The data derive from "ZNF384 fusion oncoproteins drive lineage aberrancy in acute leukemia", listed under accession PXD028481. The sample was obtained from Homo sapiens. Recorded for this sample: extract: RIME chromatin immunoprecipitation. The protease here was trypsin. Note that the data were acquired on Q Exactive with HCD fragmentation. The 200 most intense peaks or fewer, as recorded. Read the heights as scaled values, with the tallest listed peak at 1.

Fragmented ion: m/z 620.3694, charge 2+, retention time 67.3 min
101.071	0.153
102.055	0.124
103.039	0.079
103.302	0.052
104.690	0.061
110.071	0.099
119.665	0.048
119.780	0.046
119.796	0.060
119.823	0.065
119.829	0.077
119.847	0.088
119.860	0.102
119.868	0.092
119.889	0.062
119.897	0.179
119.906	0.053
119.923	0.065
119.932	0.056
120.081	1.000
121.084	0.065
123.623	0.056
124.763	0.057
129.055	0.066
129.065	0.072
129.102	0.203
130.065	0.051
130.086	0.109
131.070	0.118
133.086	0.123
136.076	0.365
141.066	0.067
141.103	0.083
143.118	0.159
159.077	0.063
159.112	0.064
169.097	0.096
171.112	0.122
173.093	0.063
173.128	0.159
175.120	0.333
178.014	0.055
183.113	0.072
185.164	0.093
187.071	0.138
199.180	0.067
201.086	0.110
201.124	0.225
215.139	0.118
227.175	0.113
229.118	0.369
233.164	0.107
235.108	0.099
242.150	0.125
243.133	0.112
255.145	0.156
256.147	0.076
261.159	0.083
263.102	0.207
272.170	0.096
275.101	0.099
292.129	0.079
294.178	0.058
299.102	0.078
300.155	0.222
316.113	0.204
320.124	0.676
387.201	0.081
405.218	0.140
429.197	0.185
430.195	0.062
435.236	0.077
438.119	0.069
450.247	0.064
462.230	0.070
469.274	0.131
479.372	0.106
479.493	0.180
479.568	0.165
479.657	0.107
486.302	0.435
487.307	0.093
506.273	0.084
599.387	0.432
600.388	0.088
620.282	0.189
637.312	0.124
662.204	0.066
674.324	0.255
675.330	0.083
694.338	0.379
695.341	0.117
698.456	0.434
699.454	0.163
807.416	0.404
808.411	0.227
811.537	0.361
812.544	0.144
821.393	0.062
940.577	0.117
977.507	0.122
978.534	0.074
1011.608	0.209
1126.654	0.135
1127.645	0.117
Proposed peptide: IDAELVLPTIR
How sure: 99%
Modifications: none
Chemical formula: C56H98N14O17
Monoisotopic mass: 1238.7234 Da
Matched intensity: 29%
From protein: DNA topoisomerase 3-beta-1 (TOP3B, O95985)
Protein's organism: Homo sapiens
Measured neutral mass: 1238.724 Da
Order taken from the database: P8-I10
Peaks accounted for: Imm-E 102.055 | y1 175.120 | a2 201.124 | b2 229.118 | b3 300.155 | internal DAE 316.113 | b4 429.197 | y4-NH3 469.274 | y4 486.302 | y4 isotope 487.307 | y5 599.387 | y5 isotope 600.388 | y6 698.456 | y6 isotope 699.454 | y7 811.537 | y7 isotope 812.544 | y8 940.577 | y9 1011.608 | y10 1126.654